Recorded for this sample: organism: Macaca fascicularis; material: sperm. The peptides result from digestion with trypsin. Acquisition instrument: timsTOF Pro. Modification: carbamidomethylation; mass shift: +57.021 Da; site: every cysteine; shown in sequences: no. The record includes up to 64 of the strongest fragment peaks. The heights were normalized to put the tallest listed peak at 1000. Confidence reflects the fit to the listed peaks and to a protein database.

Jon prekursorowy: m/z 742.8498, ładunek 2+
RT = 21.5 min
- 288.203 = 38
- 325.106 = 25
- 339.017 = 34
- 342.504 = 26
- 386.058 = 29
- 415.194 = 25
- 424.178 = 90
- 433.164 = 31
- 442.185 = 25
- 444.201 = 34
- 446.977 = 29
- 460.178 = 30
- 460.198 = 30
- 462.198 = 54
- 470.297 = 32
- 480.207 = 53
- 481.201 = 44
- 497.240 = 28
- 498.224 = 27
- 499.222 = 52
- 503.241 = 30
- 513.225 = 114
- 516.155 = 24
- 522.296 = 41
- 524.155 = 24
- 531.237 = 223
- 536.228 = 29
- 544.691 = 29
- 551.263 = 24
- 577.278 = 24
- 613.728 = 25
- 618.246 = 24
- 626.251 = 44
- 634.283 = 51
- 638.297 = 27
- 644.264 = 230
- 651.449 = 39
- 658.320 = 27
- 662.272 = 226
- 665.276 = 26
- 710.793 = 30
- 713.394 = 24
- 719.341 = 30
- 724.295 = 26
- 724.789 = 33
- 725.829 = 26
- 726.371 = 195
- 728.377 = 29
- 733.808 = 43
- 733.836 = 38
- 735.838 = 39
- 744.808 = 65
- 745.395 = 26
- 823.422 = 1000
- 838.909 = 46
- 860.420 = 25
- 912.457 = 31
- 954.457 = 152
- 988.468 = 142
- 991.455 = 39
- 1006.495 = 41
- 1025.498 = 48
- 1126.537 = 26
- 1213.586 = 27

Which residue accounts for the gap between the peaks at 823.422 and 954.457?
Gap: 131.035 | Match: methionine (M) | Residue mass: 131.040

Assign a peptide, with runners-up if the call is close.
SPSSTAMPPPEDLR
Match confidence: 0.99

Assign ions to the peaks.
y2 = 288.203; y6 = 726.371; y7 = 823.422; y8 = 954.457; y9 = 1025.498; y10 = 1126.537; y11 = 1213.586; b5 = 460.198; b6 = 531.237; b7 = 662.272; b5-H2O = 442.185; b6-H2O = 513.225; b7-H2O = 644.264; a6 = 503.241; a7 = 634.283; prec-H2O++ = 733.836; int(PPPED) = 536.228

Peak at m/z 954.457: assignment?
The m/z 954.457 peak is y8, meaning the last 8 residues (MPPPEDLR), charge 1+.